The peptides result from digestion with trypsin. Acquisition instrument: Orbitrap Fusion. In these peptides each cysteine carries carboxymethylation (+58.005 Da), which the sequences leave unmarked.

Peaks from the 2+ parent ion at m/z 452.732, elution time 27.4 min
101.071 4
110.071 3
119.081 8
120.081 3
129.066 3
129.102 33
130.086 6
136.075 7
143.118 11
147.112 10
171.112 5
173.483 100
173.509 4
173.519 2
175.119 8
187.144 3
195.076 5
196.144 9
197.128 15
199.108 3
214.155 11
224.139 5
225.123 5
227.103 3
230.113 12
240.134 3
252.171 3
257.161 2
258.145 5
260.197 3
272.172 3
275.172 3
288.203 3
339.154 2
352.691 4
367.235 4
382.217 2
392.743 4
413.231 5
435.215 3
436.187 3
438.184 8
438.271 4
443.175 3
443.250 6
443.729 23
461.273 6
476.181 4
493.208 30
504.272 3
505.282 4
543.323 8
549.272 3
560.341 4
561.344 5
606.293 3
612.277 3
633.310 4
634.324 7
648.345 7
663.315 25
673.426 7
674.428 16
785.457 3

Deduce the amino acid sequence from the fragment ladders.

The precursor ion (m/z 452.732, charge 2+) has a neutral mass of 903.449 Da.

Take water plus a proton (19.018) as the start and read the y series from the C-terminus:
y1 147.112: +128.094 = K
y2 275.172: +128.060 = Q
y3 436.187: +161.015 = C(+58.01)
y4 493.208: +57.021 = G
y5 606.293: +113.085 = L/I
y6 663.315: +57.022 = G
Last y ion to MH+: 241.14 = tentatively L/I + Q, order unknown

The steps fix [241.14 Da]GLGCQK, where a mass stands for residues that they leave open. Read L as L or I.

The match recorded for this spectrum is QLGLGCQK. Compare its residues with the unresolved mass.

QL accounts for the 241.14 gap (calc. 241.143).
The peptide's calculated mass is 903.448 Da.

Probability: 0.99
Fragment assignments: {"y1": 147.112, "y2": 275.172, "y3": 436.187, "y4": 493.208, "y5": 606.293, "y6": 663.315, "y1-H2O": 129.102, "y1-NH3": 130.086, "y2-H2O": 257.161, "y2-NH3": 258.145, "y4-NH3": 476.181, "b2-H2O": 224.139, "b2-NH3": 225.123, "b6-H2O": 612.277, "a1": 101.071, "a2": 214.155, "precursor-H2O++": 443.729}